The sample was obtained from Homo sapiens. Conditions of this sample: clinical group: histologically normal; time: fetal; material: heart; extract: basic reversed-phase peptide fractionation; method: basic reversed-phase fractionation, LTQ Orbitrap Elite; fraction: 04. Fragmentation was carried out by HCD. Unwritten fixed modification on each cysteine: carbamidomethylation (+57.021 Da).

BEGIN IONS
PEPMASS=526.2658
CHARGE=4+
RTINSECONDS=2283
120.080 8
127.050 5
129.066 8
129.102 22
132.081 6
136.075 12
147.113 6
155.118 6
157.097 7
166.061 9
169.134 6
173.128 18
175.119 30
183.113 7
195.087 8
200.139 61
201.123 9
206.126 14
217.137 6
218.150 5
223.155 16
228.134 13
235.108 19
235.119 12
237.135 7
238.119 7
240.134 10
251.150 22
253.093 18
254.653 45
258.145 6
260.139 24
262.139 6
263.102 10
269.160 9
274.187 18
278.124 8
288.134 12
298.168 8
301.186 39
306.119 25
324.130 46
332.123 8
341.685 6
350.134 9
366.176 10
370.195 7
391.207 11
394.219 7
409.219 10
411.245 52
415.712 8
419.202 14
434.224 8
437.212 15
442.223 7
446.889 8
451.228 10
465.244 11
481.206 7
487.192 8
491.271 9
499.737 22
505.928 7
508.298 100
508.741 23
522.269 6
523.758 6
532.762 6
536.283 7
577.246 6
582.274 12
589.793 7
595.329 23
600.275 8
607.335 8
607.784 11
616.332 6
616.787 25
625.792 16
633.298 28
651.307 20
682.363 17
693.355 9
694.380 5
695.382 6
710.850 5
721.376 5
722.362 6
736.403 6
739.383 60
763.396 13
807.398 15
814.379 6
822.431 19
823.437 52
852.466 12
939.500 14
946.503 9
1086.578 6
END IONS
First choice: EGHIVDIHDFSLGSSPHVR (0.99)
Mods: none; Elemental formula: C92H140N28O29; Monoisotopic mass: 2101.0341 Da; Precursor error: -0.0 ppm; Intensity explained: 65%; Backbone bonds with an ion: 16 of 18; Protein's organism: Homo sapiens; Precursor neutral mass: 2101.034 Da
Fragment assignments: 508.298 is y4; 739.383 is y7; 411.245 is y3; 324.130 is b3; 254.653 is y4(2+); 175.119 is y1; 633.298 is b6-H2O; 306.119 is b3-H2O; 616.787 is b11-H2O(2+); 595.329 is y5; 508.741 is b9(2+); 499.737 is b9-H2O(2+); 251.150 is internal HI; 651.307 is b6; 235.108 is internal FS; 274.187 is y2; 173.128 is internal SL-CO; 253.093 is internal HD; 682.363 is y6; 223.155 is internal HI-CO; 625.792 is b11(2+); 437.212 is b4; 419.202 is b4-H2O; 206.126 is y3(2+); 939.500 is y9; 582.274 is b10(2+); 235.119 is internal PH; 852.466 is y8; 465.244 is internal HIVD; 263.102 is internal DF; 451.228 is b8(2+); 366.176 is internal DIH; 409.219 is a4; 240.134 is internal SLG-H2O; 201.123 is internal SL; 491.271 is y4-NH3; 350.134 is internal DFS; 298.168 is y5(2+); 120.080 is F immonium; 195.087 is internal GH; 487.192 is internal HDFS; 446.889 is y12(3+); 332.123 is internal DFS-H2O; 237.135 is internal HV; 370.195 is y7(2+); 394.219 is y3-NH3; 442.223 is b8-H2O(2+); 183.113 is internal SL-H2O; 481.206 is internal DIHD; 536.283 is b5; 341.685 is y6(2+); 722.362 is y7-NH3; 258.145 is internal SLG; 721.376 is y7-H2O; 710.850 is b13(2+)